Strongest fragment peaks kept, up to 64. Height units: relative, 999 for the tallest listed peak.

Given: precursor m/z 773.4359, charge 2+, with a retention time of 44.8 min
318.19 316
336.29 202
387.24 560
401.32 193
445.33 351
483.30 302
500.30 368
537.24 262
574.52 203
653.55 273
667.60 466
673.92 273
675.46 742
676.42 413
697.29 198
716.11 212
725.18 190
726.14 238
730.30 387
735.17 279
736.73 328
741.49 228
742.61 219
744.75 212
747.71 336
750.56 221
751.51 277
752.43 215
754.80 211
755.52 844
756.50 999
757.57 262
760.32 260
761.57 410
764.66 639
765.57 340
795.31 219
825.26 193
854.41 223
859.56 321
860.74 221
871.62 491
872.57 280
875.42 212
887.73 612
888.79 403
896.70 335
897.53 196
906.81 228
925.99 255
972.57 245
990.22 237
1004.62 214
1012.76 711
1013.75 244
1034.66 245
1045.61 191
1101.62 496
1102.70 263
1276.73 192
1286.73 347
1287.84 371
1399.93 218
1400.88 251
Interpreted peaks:
mz,ion
445.33,y4
871.62,y8
1034.66,y9 +Y
1276.73,y11 +EL
675.46,b5
859.56,b7 +PS
972.57,b8 +L
1101.62,b9 +E
1286.73,b11 +GQ
1399.93,b12 +L
755.52,b6-NH3
574.52,y5 or y10^2+
764.66,p-H2O^2+
676.42,b5 iso1
860.74,b7 iso1
872.57,y8 iso1
1102.70,b9 iso1
Rank 1: LRELYPSLEGQLK
Reliability: 99%
PTMs: none
Precursor error: +0.6 ppm
Explained intensity: 31%

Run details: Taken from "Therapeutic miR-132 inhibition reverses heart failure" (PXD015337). The material is from Rattus norvegicus. Proteins were proteolysed with trypsin. MS used: Orbitrap Fusion Lumos. MS2 resolution: low (0.5 m/z tolerance).